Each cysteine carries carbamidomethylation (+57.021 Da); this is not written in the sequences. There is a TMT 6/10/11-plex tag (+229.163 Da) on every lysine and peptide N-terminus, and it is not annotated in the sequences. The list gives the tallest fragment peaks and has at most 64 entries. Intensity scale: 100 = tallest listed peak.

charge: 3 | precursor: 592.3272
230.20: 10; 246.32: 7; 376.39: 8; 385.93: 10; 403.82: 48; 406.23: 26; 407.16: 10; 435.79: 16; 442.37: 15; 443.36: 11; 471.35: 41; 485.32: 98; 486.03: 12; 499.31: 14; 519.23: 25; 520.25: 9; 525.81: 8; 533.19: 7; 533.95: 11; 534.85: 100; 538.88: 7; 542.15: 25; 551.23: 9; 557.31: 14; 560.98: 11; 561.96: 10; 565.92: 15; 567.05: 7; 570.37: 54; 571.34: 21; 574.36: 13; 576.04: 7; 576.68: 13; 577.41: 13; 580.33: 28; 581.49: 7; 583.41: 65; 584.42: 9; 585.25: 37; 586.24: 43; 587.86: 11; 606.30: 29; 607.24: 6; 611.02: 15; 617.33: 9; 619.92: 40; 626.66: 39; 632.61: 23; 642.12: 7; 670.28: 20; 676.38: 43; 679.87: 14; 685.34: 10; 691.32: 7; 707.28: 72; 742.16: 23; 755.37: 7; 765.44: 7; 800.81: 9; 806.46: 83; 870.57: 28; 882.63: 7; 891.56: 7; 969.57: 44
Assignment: ILQNDGVVTSLCAR
Reliability: 99%
Other candidates: n/a
Modifications: only the fixed ones; Theoretical neutral mass: 1773.9610 Da; Precursor mass error: -0.7 ppm; Cleavages seen: 7 of 13; Protein's organism: Mus musculus; Precursor neutral mass: 1773.960 Da; Residues the ladder does not order: I1-G6, A13-R14
Interpreted peaks:
230.20: 10 <?>; 246.32: 7 <y2>; 376.39: 8 <?>; 385.93: 10 <?>; 403.82: 48 <y7^2>; 406.23: 26 <y3>; 407.16: 10 <y3 13C>; 435.79: 16 <?>; 442.37: 15 <?>; 443.36: 11 <?>; 471.35: 41 <?>; 485.32: 98 <b7^2>; 486.03: 12 <?>; 499.31: 14 <?>; 519.23: 25 <y4>; 520.25: 9 <y4 13C>; 525.81: 8 <b8-H2O^2>; 533.19: 7 <?>; 533.95: 11 <?>; 534.85: 100 <b8^2>; 538.88: 7 <?>; 542.15: 25 <?>; 551.23: 9 <?>; 557.31: 14 <?>; 560.98: 11 <?>; 561.96: 10 <?>; 565.92: 15 <?>; 567.05: 7 <?>; 570.37: 54 <?>; 571.34: 21 <?>; 574.36: 13 <?>; 576.04: 7 <?>; 576.68: 13 <?>; 577.41: 13 <?>; 580.33: 28 <?>; 581.49: 7 <?>; 583.41: 65 <?>; 584.42: 9 <?>; 585.25: 37 <b9^2>; 586.24: 43 <?>; 587.86: 11 <?>; 606.30: 29 <y5>; 607.24: 6 <y5 13C>; 611.02: 15 <?>; 617.33: 9 <?>; 619.92: 40 <b10-H2O^2>; 626.66: 39 <?>; 632.61: 23 <?>; 642.12: 7 <?>; 670.28: 20 <?>; 676.38: 43 <b11-H2O^2>; 679.87: 14 <?>; 685.34: 10 <b11^2>; 691.32: 7 <?>; 707.28: 72 <y6>; 742.16: 23 <?>; 755.37: 7 <?>; 765.44: 7 <b12^2>; 800.81: 9 <?>; 806.46: 83 <y7>; 870.57: 28 <b6>; 882.63: 7 <?>; 891.56: 7 <?>; 969.57: 44 <b7>

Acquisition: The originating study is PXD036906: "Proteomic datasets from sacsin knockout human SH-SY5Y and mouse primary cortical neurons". The sample material stems from Mus musculus. Digestion protease: trypsin. Spectra were acquired by CID fragmentation. Fragment tolerance: 0.5 m/z.